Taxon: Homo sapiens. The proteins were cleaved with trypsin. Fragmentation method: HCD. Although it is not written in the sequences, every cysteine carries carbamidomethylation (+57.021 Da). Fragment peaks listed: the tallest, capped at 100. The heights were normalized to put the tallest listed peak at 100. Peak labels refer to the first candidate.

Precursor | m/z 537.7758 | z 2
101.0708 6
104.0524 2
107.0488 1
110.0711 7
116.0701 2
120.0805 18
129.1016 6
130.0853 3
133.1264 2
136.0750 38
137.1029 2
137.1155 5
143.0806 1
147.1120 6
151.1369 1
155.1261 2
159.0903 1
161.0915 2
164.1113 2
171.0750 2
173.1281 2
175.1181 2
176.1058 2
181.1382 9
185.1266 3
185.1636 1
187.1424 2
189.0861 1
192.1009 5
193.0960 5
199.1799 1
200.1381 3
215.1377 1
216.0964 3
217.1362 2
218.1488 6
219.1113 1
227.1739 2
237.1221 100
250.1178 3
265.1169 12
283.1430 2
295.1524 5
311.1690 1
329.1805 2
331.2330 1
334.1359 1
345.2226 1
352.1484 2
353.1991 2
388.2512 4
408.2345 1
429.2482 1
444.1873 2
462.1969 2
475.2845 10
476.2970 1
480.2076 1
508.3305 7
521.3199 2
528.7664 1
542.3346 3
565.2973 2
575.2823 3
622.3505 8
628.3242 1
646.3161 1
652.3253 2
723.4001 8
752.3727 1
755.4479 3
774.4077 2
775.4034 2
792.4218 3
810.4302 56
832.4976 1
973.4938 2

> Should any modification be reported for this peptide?
Nope.

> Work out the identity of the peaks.
147.1120 [y(1) +K], 218.1488 [y(2) +A], 331.2330 [y(3) +L], 388.2512 [y(4) +G], 475.2845 [y(5) +S], 622.3505 [y(6) +F], 723.4001 [y(7) +T], 810.4302 [y(8) +S], 973.4938 [y(9) +Y], 265.1169 [b(2) +TY], 352.1484 [b(3) +S], 129.1016 [y(1)-18], 130.0853 [y(1)-17], 200.1381 [y(2)-18], 353.1991 [y(7)-18^2], 792.4218 [y(8)-18], 334.1359 [b(3)-18], 237.1221 [a(2)], 528.7664 [prec-18^2], 161.0915 [internal ST-28], 171.0750 [internal ST-18], 185.1266 [internal LA], 189.0861 [internal ST], 329.1805 [internal SGLA], 120.0805 [Imm-F], 136.0750 [Imm-Y]

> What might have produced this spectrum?
1. TYSTFSGLAK (prob. 0.99)

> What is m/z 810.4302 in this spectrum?
The peak at m/z 810.4302 is y(8): the last 8 residues (STFSGLAK), charge 1+.

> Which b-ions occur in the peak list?
b2 and b3.

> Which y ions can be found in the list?
y1, y2, y3, y4, y5, y6, y7, y8 and y9.

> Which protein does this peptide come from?
Zinc finger protein SNAI2 (SNAI2, O43623), residues 136 to 145.